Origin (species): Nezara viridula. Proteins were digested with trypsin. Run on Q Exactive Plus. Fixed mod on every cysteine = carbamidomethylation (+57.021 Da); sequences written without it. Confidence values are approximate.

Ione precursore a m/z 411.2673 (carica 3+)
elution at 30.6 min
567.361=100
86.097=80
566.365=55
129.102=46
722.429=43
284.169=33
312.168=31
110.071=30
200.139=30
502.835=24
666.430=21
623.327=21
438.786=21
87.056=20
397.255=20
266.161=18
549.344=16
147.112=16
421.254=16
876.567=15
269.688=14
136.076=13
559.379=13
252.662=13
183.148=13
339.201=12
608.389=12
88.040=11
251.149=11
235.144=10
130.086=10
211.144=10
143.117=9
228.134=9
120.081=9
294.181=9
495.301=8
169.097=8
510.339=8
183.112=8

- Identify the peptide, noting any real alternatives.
  NLKPLVGLLHK
Reliability: high, 99%
Could also be: -

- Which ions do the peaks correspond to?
  y5	567.361
imm L/I	86.097
b5	566.365
y1-H2O	129.102
y2	284.169
imm H	110.071
a2	200.139
y9++	502.835
y6	666.430
y8++	438.786
a1	87.056
y3	397.255
y2-H2O	266.161
b5-NH3	549.344
y1	147.112
internal-GLLH	421.254
y8	876.567
y10++	559.379
internal-PL-CO	183.148
b3-NH3	339.201
internal-LH	251.149
y1-NH3	130.086
internal-PL	211.144
b2	228.134
y4	510.339

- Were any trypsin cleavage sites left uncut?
  None present.

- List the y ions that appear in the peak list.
  y1, y2, y3, y4, y5, y6, y8, y9 and y10.

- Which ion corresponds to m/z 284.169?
  The peak at m/z 284.169 is the ion y2, which here means the last 2 residues (HK), charge 1+.